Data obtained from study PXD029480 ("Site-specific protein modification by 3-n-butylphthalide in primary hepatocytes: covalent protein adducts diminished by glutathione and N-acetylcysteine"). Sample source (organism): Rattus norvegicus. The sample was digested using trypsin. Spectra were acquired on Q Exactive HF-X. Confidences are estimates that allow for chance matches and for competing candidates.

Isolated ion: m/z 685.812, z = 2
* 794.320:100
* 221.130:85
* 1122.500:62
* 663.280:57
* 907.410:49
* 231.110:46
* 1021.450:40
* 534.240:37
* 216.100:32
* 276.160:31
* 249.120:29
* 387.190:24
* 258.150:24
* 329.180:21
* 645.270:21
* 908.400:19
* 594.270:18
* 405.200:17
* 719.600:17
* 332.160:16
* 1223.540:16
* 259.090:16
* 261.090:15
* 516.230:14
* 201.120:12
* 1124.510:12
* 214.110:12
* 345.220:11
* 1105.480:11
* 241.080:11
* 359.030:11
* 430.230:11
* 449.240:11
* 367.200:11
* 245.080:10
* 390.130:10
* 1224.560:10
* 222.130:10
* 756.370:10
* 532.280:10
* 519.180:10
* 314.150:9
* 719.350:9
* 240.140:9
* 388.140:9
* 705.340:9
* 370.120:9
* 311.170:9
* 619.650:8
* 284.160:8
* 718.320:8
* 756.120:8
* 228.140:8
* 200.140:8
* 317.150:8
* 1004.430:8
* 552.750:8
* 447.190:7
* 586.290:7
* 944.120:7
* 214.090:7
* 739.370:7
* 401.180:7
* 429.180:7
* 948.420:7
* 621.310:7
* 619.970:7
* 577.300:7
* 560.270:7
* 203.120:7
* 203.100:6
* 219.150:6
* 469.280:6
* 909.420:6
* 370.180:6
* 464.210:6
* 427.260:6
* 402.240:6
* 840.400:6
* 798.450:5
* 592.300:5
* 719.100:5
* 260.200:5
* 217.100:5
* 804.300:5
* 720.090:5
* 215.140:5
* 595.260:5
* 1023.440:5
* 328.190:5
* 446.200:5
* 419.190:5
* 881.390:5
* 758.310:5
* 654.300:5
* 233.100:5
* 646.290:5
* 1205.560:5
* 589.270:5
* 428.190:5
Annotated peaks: [(221.130, "a2"), (231.110, "b2-H2O"), (241.080, "internal EE-H2O"), (249.120, "b2"), (258.150, "y2-H2O"), (259.090, "internal EE"), (261.090, "internal ME"), (276.160, "y2"), (311.170, "internal TNL-H2O"), (329.180, "internal TNL"), (332.160, "b3-H2O"), (387.190, "y3-H2O"), (390.130, "internal MEE"), (405.200, "y3"), (430.230, "internal TTNL"), (446.200, "b4-H2O"), (447.190, "b4-NH3"), (464.210, "b4"), (516.230, "y4-H2O"), (534.240, "y4"), (552.750, "y9-H2O²⁺"), (560.270, "b5-NH3"), (577.300, "b5"), (645.270, "y5-H2O"), (663.280, "y5"), (794.320, "y6"), (907.410, "y7"), (948.420, "b8-H2O"), (1004.430, "y8-NH3"), (1021.450, "y8"), (1105.480, "y9-NH3"), (1122.500, "y9"), (1223.540, "y10")]
Suggested sequence: FTTNLMEEEEK
Assignment confidence: confident, 99%
Close rivals: none in contention
Mods: none; Chemical formula: C58H91N13O23S; Theoretical neutral mass: 1369.6071 Da; Share of listed intensity explained: 60%; Bonds covered: 9 of 10; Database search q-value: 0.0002; Species: Rattus norvegicus; Measured neutral mass: 1369.609 Da